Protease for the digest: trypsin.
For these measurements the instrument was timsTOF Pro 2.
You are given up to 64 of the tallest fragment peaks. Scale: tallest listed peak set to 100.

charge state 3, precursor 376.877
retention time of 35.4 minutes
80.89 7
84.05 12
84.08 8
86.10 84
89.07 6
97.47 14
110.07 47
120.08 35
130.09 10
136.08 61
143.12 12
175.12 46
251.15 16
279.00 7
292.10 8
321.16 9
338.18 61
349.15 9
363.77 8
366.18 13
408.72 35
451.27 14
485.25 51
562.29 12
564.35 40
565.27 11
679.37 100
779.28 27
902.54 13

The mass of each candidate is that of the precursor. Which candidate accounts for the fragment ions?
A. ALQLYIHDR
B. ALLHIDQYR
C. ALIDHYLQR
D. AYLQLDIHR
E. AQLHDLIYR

The answer is E. Number of matched b and y ions: 2 for A, 2 for B, 1 for C, 1 for D and 7 for E.

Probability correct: 99%
Peak identities:
ion	m/z
Q-NH3 immonium	84.05
L/I immonium	86.10
H immonium	110.07
Y immonium	136.08
y(1)+	175.12
internal-LH	251.15
y(2)-NH3+	321.16
y(2)+	338.18
internal-LHD	366.18
y(6)++	408.72
y(3)+	451.27
y(4)+	564.35
b(5)+	565.27
y(5)+	679.37